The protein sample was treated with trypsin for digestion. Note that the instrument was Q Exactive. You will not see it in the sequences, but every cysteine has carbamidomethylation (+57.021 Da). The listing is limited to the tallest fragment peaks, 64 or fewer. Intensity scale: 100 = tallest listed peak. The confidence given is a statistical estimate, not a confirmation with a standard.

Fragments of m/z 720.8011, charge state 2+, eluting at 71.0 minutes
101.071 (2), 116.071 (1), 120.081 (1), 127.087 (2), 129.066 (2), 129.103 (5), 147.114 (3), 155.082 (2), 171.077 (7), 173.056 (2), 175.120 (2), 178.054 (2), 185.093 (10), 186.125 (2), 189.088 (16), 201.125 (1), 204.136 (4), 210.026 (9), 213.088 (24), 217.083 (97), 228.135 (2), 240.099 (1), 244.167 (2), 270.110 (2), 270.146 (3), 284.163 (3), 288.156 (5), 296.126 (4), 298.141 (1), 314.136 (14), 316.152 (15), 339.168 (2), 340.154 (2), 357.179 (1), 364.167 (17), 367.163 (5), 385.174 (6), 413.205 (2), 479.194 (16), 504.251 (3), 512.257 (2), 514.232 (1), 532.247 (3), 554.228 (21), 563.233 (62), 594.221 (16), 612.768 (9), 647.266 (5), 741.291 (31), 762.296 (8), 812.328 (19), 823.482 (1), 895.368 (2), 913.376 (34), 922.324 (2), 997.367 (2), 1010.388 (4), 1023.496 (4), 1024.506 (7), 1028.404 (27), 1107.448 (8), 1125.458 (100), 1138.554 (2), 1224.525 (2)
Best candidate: TDVPDTAFDDCGK
Match probability: 99%
Modifications: only the fixed ones
Formula: C59H89N15O25S
Error: +0.1 ppm
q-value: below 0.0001
Observed mass: 1439.588 Da
Order not shown by the fragments: T1-D2
Assignments: 1125.46 y10, 217.08 b2, 563.23 y10²⁺, 913.38 y8, 741.29 y6, 1028.40 y9, 213.09 internal PD, 554.23 y10-H2O²⁺, 812.33 y7, 364.17 y3, 594.22 y5, 189.09 a2, 479.19 y4, 316.15 b3, 314.14 internal PDT, 185.09 internal PD-CO, 612.77 y11²⁺, 1107.45 y10-H2O, 385.17 internal PDTA, 288.16 a3, 647.27 internal PDTAFD, 129.10 y1-H2O, 204.14 y2, 296.13 internal PDT-H2O, 1010.39 y9-H2O, 147.11 y1, 532.25 internal PDTAF, 895.37 y8-H2O, 1224.53 y11, 186.13 y2-H2O, 413.21 b4, 298.14 b3-H2O, 120.08 imm F